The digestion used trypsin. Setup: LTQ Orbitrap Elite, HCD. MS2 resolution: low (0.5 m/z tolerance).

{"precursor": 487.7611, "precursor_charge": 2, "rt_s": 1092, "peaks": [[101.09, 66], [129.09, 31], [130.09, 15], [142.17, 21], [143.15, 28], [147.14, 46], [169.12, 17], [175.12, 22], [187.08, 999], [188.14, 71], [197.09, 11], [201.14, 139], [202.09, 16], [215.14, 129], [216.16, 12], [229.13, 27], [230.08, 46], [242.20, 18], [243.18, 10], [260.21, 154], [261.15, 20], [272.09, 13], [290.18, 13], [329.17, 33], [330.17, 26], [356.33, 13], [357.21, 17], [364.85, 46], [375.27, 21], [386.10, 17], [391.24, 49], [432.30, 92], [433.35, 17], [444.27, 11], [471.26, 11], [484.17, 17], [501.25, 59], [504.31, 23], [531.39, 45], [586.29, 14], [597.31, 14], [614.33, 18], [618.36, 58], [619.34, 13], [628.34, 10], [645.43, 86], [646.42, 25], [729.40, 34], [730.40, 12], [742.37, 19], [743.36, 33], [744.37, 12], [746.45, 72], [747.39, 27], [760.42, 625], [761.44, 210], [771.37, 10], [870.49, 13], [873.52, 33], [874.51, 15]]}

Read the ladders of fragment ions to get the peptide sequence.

The precursor has m/z 487.7611 and charge 2+, which gives a neutral mass of 973.508 Da.

Starting from water plus a proton (19.018), the y series reads from the C-terminus:
y1 147.14: +128.12 = K/Q
y2 260.21: +113.07 = L/I
y3 375.27: +115.06 = D
y4 432.30: +57.03 = G
y5 531.39: +99.09 = V
y6 645.43: +114.04 = N
y7 760.42: +114.99 = D
y8 873.52: +113.10 = L/I
Intact peptide (MH+) less the final y ion: 100.99 = T

Starting from a proton (1.007), the b series reads from the N-terminus:
b2 215.14: +214.13 = a mass that would fit D + V, or L/I + T
b3 330.17: +115.03 = D

The matched peptide is TIDNVGDIK, calculated mass 973.508 Da. These steps cannot tell L from I or K from Q.

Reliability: near certain
Peak labels:
129.09: y1-H2O
147.14: y1
187.08: a2
215.14: b2
260.21: y2
330.17: b3
375.27: y3
432.30: y4
433.35: y4 M+1
531.39: y5
645.43: y6
646.42: y6 M+1
743.36: y7-NH3
744.37: y7-NH3 M+1
760.42: y7
761.44: y7 M+1
873.52: y8
874.51: y8 M+1